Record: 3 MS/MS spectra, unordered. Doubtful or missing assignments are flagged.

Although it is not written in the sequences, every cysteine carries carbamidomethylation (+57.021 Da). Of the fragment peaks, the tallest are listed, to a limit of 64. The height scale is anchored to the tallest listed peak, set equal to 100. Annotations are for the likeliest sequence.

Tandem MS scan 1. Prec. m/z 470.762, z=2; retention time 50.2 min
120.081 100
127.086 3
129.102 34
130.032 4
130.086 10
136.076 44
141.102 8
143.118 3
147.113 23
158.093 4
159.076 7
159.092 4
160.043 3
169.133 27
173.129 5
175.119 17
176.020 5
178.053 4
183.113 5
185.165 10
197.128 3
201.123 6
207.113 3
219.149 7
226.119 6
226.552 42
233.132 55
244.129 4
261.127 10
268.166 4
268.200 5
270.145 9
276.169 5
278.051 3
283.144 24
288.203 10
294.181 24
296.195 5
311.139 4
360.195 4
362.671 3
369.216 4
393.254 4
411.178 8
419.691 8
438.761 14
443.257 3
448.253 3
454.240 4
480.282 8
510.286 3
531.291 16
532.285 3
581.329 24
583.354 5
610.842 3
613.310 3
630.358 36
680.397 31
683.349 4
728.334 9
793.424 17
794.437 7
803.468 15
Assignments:
147.11	y1+ +K
294.18	y2+ +F
393.25	y3+ +V
480.28	y4+ +S
581.33	y5+ +T
680.40	y6+ +V
261.13	b2+ +M[Oxidation]I
360.20	b3+ +V
129.10	y1-H2O+
130.09	y1-NH3+
276.17	y2-H2O+
197.13	b2-CH4SO+
296.20	b3-CH4SO+
233.13	a2+
438.76	p-CH4SO++
120.08	immonium F
Putative peptide: M[Oxidation]IVTSVFK
Confidence in the match: 99%
Next best: n/a
Molecular formula: C43H73N9O12S | Bond coverage: 6 of 7 | Species: Fervidobacterium changbaicum

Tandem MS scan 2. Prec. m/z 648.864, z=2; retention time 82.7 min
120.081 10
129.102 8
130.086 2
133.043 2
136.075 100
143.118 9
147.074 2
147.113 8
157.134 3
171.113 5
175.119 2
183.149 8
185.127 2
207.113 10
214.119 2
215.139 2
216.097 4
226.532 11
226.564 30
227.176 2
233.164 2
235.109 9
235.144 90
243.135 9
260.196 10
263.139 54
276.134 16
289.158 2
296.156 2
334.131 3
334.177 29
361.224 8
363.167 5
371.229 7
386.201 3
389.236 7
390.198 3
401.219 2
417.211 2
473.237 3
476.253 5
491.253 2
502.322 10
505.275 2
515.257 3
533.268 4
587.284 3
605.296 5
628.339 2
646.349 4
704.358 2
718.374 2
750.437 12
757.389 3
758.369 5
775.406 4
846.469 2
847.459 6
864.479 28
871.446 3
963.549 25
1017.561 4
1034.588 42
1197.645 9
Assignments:
147.11	y1+ +K
260.20	y2+ +L
389.24	y3+ +E
502.32	y4+ +L
750.44	y6+ +TF
864.48	y7+ +N
963.55	y8+ +V
1034.59	y9+ +A
1197.65	y10+ +Y
263.14	b2+ +VY
334.18	b3+ +A
129.10	y1-H2O+
130.09	y1-NH3+
371.23	y3-H2O+
846.47	y7-H2O+
847.46	y7-NH3+
1017.56	y9-NH3+
235.14	a2+
143.12	AV-CO internal
171.11	AV internal
207.11	YA-CO internal
214.12	VN internal
215.14	LE-CO internal
216.10	NT internal
235.11	YA internal
243.14	LE internal
363.17	NTF internal
386.20	AVNT internal
476.25	NTFL internal
491.25	TFLE internal
120.08	immonium F
136.08	immonium Y
Putative peptide: VYAVNTFLELK
Confidence in the match: 99%
Next best: n/a
Molecular formula: C62H97N13O17 | Bond coverage: 9 of 10 | Species: Fervidobacterium changbaicum

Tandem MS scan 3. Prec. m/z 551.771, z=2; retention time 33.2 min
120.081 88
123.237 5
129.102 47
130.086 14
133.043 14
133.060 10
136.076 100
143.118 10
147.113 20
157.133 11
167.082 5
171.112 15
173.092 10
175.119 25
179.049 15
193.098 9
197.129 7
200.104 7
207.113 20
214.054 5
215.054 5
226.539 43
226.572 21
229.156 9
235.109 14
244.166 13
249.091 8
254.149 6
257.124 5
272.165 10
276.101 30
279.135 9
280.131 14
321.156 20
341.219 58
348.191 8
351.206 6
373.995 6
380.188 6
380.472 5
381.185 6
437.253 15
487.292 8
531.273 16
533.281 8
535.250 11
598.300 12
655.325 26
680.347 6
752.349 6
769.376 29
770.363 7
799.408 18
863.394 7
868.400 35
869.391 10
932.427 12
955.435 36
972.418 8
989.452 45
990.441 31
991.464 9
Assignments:
147.11	y1+ +K
244.17	y2+ +P
341.22	y3+ +P
598.30	y5+ +PC
655.33	y6+ +G
769.38	y7+ +N
932.43	y8+ +Y
989.45	y9+ +G
171.11	b2+ +IG
129.10	y1-H2O+
130.09	y1-NH3+
752.35	y7-NH3+
972.42	y9-NH3+
143.12	a2+
133.04	immonium C(cam)
136.08	immonium Y
Putative peptide: IGYNGPCPPK
Confidence in the match: 80%
Next best: LGYNGPCPPK, probability 20%
Mass alone cannot separate the I and L versions.

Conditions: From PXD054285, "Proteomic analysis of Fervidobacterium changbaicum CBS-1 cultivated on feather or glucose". The sample material stems from Fervidobacterium changbaicum. Comparative shotgun proteomics of the thermophilic bacterium Fervidobacterium changbaicum CBS-1 grown anaerobically on chicken feather or glucose as sole carbon source. Cellular proteome and exoproteome were analysed to find enzymes involved in feather keratin degradation. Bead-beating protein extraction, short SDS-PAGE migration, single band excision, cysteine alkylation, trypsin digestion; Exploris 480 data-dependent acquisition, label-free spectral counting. The sample: strain: CBS-1; genome: CP026721. Enzyme: trypsin. The measurements were made on Orbitrap Exploris 480.